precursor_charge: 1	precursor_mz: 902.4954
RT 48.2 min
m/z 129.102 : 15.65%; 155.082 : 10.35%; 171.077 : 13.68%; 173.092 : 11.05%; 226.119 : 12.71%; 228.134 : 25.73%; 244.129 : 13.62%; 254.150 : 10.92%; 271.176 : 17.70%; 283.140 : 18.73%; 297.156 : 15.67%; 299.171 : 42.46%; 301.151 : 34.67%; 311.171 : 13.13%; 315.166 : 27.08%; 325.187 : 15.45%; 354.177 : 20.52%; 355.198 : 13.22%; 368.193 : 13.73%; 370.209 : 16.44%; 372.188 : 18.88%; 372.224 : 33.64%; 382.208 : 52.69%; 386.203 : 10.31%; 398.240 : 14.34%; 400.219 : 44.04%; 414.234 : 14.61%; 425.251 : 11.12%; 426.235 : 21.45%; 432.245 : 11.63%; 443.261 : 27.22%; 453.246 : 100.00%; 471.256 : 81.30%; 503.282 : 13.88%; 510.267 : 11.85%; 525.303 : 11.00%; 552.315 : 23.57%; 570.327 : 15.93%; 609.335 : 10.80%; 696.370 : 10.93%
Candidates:
  TAAGVAVGSAV | 0.99
Chemical formula: C38H67N11O14; Theoretical neutral mass: 901.4869 Da; Explained intensity: 66%; Cleavages seen: 6 of 10
Peak assignments: b2 = 173.092; internal-AGV = 228.134; b3 = 244.129; internal-AAGV = 299.171; b4 = 301.151; y4-H2O = 315.166; a5 = 372.224; b5-H2O = 382.208; b5 = 400.219; y5-H2O = 414.234; y5 = 432.245; a6 = 443.261; b6-H2O = 453.246; b6 = 471.256; y6 = 503.282; b7-H2O = 552.315; b7 = 570.327; b8-H2O = 609.335; b9-H2O = 696.370

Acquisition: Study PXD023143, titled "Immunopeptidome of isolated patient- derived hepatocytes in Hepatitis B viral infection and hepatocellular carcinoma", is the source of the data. The sample material stems from Homo sapiens. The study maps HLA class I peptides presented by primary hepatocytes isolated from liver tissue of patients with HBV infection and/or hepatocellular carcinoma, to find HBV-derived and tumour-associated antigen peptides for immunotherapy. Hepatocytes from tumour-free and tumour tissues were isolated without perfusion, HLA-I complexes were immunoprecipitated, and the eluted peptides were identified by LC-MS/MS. Recorded for this sample: extract: HLA-I bound peptides (immunoprecipitation). No protease was added before measurement. Run on Orbitrap Fusion Lumos, fragmented with HCD.